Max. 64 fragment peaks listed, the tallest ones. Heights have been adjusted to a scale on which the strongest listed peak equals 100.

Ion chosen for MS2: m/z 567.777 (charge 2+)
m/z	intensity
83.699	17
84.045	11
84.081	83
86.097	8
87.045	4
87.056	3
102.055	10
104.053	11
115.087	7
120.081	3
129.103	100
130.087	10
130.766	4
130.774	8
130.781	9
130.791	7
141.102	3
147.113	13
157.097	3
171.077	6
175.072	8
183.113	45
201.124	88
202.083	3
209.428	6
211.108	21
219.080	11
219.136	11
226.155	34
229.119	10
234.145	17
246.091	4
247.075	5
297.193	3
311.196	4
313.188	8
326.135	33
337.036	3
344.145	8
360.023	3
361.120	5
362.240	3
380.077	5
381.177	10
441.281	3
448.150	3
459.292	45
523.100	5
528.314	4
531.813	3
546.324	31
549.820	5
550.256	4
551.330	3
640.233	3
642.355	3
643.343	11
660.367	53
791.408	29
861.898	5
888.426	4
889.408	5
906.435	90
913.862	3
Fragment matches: 147.113 (y1 +K), 234.145 (y2 +S), 362.240 (y3 +K), 459.292 (y4 +P), 546.324 (y5 +S), 660.367 (y6 +N), 791.408 (y7 +M), 906.435 (y8 +D), 229.119 (b2 +EV), 344.145 (b3 +D), 129.103 (y1-H2O), 130.087 (y1-NH3), 441.281 (y4-H2O), 528.314 (y5-H2O), 642.355 (y6-H2O), 643.343 (y6-NH3), 888.426 (y8-H2O), 889.408 (y8-NH3), 211.108 (b2-H2O), 326.135 (b3-H2O), 102.055 (a1), 201.124 (a2), 202.083 (int(NS)), 219.080 (int(DM-CO)), 226.155 (int(PK)), 246.091 (int(MN)), 247.075 (int(DM)), 313.188 (int(SPK)), 361.120 (int(DMN)), 448.150 (int(DMNS)), 84.045 (immonium E-H2O), 84.081 (immonium K-NH3), 87.056 (immonium N), 104.053 (immonium M)
Proposed sequence: EVDMNSPKSK, probability 99%
Mods: none; Share of listed intensity explained: 79%; Cleavages seen: 8 of 9; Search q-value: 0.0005; Source protein: Nucleolar RNA helicase 2 (DDX21, Q9NR30); Precursor neutral mass: 1133.539 Da; Stretches of unproven order: E1-V2

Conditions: Species sampled: Homo sapiens. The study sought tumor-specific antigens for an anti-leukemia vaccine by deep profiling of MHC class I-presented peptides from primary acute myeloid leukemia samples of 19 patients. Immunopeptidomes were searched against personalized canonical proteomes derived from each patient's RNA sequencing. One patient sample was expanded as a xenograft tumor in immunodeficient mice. Experimental condition: material: leukemic blasts; clinical group: acute myeloid leukemia; extract: MHC class I peptides. Sample preparation did not include digestion with a protease. These spectra were measured on Q Exactive HF.